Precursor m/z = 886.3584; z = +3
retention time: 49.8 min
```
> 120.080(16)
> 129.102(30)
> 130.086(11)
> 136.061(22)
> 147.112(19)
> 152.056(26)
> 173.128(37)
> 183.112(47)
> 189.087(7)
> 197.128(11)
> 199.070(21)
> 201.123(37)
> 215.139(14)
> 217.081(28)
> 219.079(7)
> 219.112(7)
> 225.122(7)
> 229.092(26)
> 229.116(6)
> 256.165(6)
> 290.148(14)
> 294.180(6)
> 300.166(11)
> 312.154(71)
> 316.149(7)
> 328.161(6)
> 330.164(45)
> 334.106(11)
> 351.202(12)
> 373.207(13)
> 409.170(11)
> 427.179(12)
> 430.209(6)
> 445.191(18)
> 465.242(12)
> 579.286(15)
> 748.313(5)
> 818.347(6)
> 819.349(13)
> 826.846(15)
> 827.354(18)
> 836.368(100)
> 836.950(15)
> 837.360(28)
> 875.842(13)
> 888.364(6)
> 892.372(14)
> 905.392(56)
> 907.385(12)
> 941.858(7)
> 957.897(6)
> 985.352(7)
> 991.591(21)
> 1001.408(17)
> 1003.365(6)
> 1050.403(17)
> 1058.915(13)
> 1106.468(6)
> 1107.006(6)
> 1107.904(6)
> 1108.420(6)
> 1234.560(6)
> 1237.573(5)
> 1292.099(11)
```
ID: ISELDSMMSESDNSKS(ph)PC(cam)NNGFK (99%)
Modifications: phosphorylation on S16 and carbamidomethylation on C18
Elemental formula: C103H166N29O45PS3
Monoisotopic mass: 2656.0492 Da
Error: +1.6 ppm
Intensity explained: 73%
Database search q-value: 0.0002
Protein match: ORC ubiquitin ligase 1 (OBI1, Q5W0B1)
Protein positions: 538-560
Identified fragments:
  120.080 F immonium
  129.102 y1-18
  130.086 y1-17
  147.112 y1
  173.128 a2
  183.112 b2-18
  189.087 internal SE-28
  199.070 internal SE-18
  201.123 b2
  217.081 internal SE
  219.079 internal SM
  229.092 internal NN
  229.116 internal LD
  290.148 y5^2+
  294.180 y2
  312.154 b3-18
  316.149 internal LDS
  330.164 b3
  334.106 internal DSM
  351.202 y3
  445.191 internal SELD
  465.242 y4
  579.286 y5
  819.349 y7-17
  826.846 y15-98^2+
  827.354 y15-98^2+ M+1
  836.368 y7
  875.842 y15^2+
  892.372 y16-98^2+
  905.392 y8-98
  907.385 b8
  957.897 y17-98^2+
  985.352 y8-18
  1001.408 y18-98^2+
  1003.365 y8
  1058.915 y19-98^2+
  1107.904 y19^2+
  1234.560 y11-98

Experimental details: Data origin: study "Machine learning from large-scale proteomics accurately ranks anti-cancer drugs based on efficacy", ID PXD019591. The sample was taken from Homo sapiens. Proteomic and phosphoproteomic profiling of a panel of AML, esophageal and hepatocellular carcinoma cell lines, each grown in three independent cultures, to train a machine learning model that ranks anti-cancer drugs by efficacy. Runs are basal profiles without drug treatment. Experimental condition: material: cancer cell line. Digestion was done with trypsin. Data were collected with HCD fragmentation on Q Exactive Plus.